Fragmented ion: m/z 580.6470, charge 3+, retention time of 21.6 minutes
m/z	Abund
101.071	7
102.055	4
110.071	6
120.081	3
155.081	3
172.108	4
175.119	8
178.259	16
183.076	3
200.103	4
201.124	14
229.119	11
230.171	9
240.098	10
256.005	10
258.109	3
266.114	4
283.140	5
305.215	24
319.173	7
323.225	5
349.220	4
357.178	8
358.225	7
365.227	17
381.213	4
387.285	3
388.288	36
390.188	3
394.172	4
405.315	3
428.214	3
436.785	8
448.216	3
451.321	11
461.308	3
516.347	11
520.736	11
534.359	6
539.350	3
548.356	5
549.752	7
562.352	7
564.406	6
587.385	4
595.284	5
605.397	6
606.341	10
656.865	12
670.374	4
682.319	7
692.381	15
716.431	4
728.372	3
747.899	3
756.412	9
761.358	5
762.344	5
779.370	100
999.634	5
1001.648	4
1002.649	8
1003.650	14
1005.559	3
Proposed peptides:
  VEQATK[+304.2071]PSFESGR - 99%
Molecular formula: C69[13C]7H123N19[15N]2O25; Monoisotopic mass: 1738.9175 Da; Explained intensity: 56%; Bonds covered: 10 of 12; Precursor neutral mass: 1738.919 Da; Residues the ladder does not order: V1-E2, S11-G12
Marked peaks: y1 = 175.119; y3 = 319.173; y4 = 448.216; y5 = 595.284; y6 = 682.319; y7 = 779.370; y7²⁺ = 390.188; y8²⁺ = 606.341; y9²⁺ = 656.865; y10²⁺ = 692.381; y11²⁺ = 756.412; b2 = 229.119; b3 = 357.178; b4 = 428.214; y7-H2O = 761.358; y7-NH3 = 762.344; y11-NH3²⁺ = 747.899; a2 = 201.124; internal QA-CO = 172.108; internal QA = 200.103; internal EQ-H2O = 240.098; internal EQ = 258.109; internal TK[+304.2071]-H2O = 516.347; internal TK[+304.2071] = 534.359; internal ATK[+304.2071]-H2O = 587.385; internal ATK[+304.2071] = 605.397; immonium Q = 101.071; immonium E = 102.055; immonium F = 120.081; intact tag = 305.215

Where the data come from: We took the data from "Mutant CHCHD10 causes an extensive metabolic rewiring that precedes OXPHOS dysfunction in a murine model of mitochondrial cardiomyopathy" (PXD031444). Species of origin: Mus musculus. Conditions of this sample: material: heart. Enzyme: trypsin. For these measurements the instrument was Orbitrap Fusion Lumos and fragmentation was done by HCD.